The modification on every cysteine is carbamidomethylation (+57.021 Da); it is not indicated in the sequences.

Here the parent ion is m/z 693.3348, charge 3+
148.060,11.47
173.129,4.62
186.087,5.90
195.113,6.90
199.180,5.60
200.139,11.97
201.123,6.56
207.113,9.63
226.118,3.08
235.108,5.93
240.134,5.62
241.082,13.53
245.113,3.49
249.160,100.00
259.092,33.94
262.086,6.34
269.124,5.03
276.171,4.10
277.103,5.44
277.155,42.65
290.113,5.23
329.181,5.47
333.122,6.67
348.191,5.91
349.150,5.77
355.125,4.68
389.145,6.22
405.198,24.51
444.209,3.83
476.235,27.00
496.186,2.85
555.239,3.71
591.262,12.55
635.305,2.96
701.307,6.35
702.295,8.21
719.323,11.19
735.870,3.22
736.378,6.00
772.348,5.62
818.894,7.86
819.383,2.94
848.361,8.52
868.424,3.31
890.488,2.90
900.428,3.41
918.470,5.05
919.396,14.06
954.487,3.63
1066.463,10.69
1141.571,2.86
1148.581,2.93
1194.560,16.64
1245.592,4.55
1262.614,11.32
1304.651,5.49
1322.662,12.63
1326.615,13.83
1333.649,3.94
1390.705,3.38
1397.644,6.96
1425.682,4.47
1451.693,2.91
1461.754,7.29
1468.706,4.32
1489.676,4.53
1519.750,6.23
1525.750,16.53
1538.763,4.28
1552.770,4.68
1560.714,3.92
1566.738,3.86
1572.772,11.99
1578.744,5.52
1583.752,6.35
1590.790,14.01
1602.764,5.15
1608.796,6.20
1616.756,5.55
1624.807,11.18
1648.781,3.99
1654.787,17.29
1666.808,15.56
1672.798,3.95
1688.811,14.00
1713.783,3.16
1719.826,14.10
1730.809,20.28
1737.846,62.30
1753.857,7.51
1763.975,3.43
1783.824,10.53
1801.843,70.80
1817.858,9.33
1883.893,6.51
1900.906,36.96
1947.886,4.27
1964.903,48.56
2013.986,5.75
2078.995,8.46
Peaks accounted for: 148.060 y1; 277.103 y2; 405.198 y3; 476.235 y4; 591.262 y5; 719.323 y6; 848.361 y7; 919.396 y8; 1066.463 y9; 1194.560 y10; 1322.662 y11; 1616.756 y13; 1730.809 y14; 1801.843 y15; 1964.903 y16; 277.155 b2; 348.191 b3; 1602.764 b13; 259.092 y2-H2O; 701.307 y6-H2O; 702.295 y6-NH3; 1304.651 y11-H2O; 1552.770 y13-CH4SO; 1666.808 y14-CH4SO; 1713.783 y14-NH3; 1737.846 y15-CH4SO; 1783.824 y15-H2O; 1900.906 y16-CH4SO; 1947.886 y16-NH3; 1538.763 b13-CH4SO; 249.160 a2; 186.087 internal AN; 200.139 internal AK; 207.113 internal YA-CO; 235.108 internal YA; 262.086 internal NM[+15.9949]; 276.171 internal FK; 329.181 internal AKE; 333.122 internal ANM[+15.9949]; 349.150 internal YAN; 444.209 internal DAKE; 496.186 internal YANM[+15.9949]
Top candidate: IYANM[+15.9949]FKKFAEQDAKEE
Confidence in the match: 99%
Mods: oxidation on M5
Precursor error: -0.0 ppm
Intensity explained: 66%
Cleavages seen: 15 of 16
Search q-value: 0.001
Species: Homo sapiens
Cleavage: one end was not made by the enzyme
Order taken from the database: M5-F6

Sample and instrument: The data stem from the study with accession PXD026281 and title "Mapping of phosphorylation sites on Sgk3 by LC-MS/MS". Source species: Homo sapiens. The proteins had been digested by Glu-C. Analysis was carried out on Q Exactive. These are deconvoluted peaks, so an ion of higher charge, the precursor included, can appear at its 1+ m/z.